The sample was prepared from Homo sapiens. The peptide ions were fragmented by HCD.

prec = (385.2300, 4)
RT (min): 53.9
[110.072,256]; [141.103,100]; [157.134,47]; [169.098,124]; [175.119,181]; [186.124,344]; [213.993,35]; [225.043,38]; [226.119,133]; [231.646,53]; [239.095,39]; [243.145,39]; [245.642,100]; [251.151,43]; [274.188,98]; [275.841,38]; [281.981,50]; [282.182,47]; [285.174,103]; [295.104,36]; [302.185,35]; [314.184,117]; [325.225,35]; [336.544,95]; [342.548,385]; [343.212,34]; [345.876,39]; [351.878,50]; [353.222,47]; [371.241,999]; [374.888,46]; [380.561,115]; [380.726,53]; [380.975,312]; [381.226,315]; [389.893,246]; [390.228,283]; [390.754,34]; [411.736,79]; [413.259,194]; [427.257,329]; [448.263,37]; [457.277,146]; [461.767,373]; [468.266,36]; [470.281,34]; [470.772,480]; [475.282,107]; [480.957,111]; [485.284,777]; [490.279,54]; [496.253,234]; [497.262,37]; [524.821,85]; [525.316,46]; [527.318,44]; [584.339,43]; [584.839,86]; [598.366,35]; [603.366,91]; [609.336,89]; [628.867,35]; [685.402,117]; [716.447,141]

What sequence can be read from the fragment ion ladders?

With m/z 385.2300 and charge 4+, the precursor has a neutral mass of 1536.891 Da.

From a start of water plus a proton (19.018), the y ions read from the C-terminal end:
y1 175.119: +156.101 = R
y2 274.188: +99.069 = V
y3 371.241: +97.053 = P
y4 485.284: +114.043 = N
y5 598.366: +113.082 = L/I
y6 685.402: +87.036 = S
Between the last y ion and the whole peptide (MH+): 852.50 = a gap (residues unknown)

b ladder from the N-terminus, baseline proton = 1.007:
b2 169.098: +168.091 = tentatively A + P, order unknown
b3 282.182: +113.084 = L/I
b4 353.222: +71.040 = A
b5 490.279: +137.057 = H
b6 603.366: +113.087 = L/I
b7 716.447: +113.081 = L/I

Joining the ladders at b 716.447 and y 685.402: 137.06 = H

These steps get as far as {168.091}LAHLLHSLNPVR, leaving the gaps open. I and L are not distinguished.

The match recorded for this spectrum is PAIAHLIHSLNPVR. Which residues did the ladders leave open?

168.091 = PA (calculated 168.090)
The peptide's calculated mass is 1536.889 Da.

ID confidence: very strong
Fragment ions: {"y1": 175.119, "y2": 274.188, "y3": 371.241, "y3++": 186.124, "y4": 485.284, "y4++": 243.145, "y5": 598.366, "y6": 685.402, "y7++": 411.736, "y9++": 524.821, "y11++": 628.867, "y12+++": 457.277, "y13+++": 480.957, "b2": 169.098, "b3": 282.182, "b4": 353.222, "b5": 490.279, "b5++": 245.642, "b6": 603.366, "b6++": 302.185, "b7": 716.447, "b8++": 427.257, "b8+++": 285.174, "b9++": 470.772, "b9+++": 314.184, "b10++": 527.318, "b10+++": 351.878, "b11++": 584.339, "b11+++": 389.893, "y10-NH3++": 584.839, "b9-H2O++": 461.767, "a2": 141.103, "a4": 325.225, "precursor-H2O++++": 380.726, "precursor-NH3++++": 380.975, "int HL": 251.151, "imm H": 110.072, "precursor-NH3++++ iso1": 381.226, "b11+++ iso1": 390.228}